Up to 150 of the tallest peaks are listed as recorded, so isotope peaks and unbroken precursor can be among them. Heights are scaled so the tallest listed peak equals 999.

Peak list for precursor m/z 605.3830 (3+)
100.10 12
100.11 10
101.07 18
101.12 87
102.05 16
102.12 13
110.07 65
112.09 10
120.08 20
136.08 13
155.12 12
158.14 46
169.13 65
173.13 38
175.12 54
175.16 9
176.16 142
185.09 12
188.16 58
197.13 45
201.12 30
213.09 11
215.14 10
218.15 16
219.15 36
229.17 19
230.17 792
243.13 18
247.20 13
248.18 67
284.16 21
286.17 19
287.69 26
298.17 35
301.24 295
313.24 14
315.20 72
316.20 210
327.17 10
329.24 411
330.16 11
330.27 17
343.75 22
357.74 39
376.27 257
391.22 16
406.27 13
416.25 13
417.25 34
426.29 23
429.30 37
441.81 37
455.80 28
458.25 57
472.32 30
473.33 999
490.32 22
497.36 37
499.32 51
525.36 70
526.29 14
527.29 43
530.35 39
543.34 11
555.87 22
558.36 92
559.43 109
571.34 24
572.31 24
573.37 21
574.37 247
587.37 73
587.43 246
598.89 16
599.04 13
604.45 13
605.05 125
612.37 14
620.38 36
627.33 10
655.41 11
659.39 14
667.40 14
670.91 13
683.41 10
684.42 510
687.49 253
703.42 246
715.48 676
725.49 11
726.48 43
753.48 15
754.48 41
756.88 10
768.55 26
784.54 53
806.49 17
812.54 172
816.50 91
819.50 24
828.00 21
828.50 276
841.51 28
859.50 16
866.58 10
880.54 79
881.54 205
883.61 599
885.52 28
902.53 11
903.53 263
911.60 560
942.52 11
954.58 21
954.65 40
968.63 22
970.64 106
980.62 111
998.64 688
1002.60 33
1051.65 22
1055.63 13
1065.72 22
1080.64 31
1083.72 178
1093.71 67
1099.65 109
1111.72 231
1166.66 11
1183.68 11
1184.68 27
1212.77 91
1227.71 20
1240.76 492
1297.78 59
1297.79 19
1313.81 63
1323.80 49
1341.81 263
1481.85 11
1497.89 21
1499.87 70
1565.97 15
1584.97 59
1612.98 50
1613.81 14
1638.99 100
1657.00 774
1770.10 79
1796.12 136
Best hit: [+229.1629]-K[+229.1629]QPVSIETPK[+229.1629]
Probability correct: 99%
Competing matches: nothing close
Modified residues: a TMT 6/10/11-plex tag on the N-terminus, a TMT 6/10/11-plex tag on K1 and a TMT 6/10/11-plex tag on K10 | Elemental formula: C74[13C]12H147N16[15N]3O22 | Protein match: Uncharacterized protein (NEMVEDRAFT_v1g248510, A7T1G1) | Protein's organism: Nematostella vectensis | Measured neutral mass: 1813.127 Da | Residues the ladder does not order: none
Peak labels: 376.27 = y1; 473.33 = y2; 574.37 = y3; 287.69 = y3 2+; 703.42 = y4; 816.50 = y5; 903.53 = y6; 1002.60 = y7; 1099.65 = y8; 1227.71 = y9; 587.43 = b1; 715.48 = b2; 812.54 = b3; 911.60 = b4; 998.64 = b5; 1111.72 = b6; 1240.76 = b7; 1341.81 = b8; 885.52 = y6-H2O; 980.62 = b5-H2O; 1093.71 = b6-H2O; 612.37 = b7-NH3 2+; 1323.80 = b8-H2O; 559.43 = a1; 687.49 = a2; 784.54 = a3; 883.61 = a4; 970.64 = a5; 1083.72 = a6; 1212.77 = a7; 1313.81 = a8; 169.13 = int PV-CO; 173.13 = int SI-CO; 197.13 = int PV; 201.12 = int SI; 215.14 = int IE-CO; 243.13 = int IE; 284.16 = int PVS; 330.16 = int SIE; 627.33 = int PVSIET; 101.07 = Q immonium; 102.05 = E immonium; 230.17 = tag ion

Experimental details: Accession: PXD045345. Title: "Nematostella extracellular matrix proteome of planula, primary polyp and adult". Organism of origin: Nematostella vectensis. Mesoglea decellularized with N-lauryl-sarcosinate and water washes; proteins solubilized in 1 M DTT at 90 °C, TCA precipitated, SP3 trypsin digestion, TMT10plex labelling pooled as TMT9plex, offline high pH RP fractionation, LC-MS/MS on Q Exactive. The enzyme used for digestion was trypsin. Source instrument: Q Exactive.